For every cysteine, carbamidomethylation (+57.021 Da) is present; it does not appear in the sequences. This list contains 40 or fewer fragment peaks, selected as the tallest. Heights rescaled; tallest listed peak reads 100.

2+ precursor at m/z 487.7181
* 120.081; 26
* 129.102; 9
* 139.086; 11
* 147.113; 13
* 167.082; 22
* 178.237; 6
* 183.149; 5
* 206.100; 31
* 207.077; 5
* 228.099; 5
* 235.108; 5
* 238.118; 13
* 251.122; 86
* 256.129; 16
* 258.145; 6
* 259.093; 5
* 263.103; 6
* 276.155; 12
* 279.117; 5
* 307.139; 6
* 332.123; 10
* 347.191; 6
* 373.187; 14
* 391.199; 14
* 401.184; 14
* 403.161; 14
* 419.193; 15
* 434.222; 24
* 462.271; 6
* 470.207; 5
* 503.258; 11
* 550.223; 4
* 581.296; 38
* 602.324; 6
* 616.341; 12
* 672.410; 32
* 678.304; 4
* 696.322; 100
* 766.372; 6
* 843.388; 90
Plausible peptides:
- MFDFSAEK, 0.99
Modified residues: none | Formula: C44H63N9O14S | Precursor error: +0.1 ppm | Intensity explained: 60% | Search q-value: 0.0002 | Observed mass: 973.422 Da
Interpreted peaks:
m/z 147.113: y1
m/z 276.155: y2
m/z 347.191: y3
m/z 434.222: y4
m/z 581.296: y5
m/z 696.322: y6
m/z 843.388: y7
m/z 279.117: b2
m/z 129.102: y1-H2O
m/z 258.145: y2-H2O
m/z 678.304: y6-H2O
m/z 251.122: a2
m/z 235.108: internal FS
m/z 263.103: internal FD
m/z 120.081: immonium F

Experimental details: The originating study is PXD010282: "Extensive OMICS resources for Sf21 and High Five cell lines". The study's record names Spodoptera frugiperda and Trichoplusia ni. Recorded for this sample: strain: High Five; material: cells; extract: tryptic peptides, high pH reversed-phase prefractionated; method: MaxQuant Andromeda peak list, HCD FTMS. Enzymatic digestion was performed using trypsin. Fragment m/z values are singly charged equivalents where a charge could be assigned, and as recorded otherwise.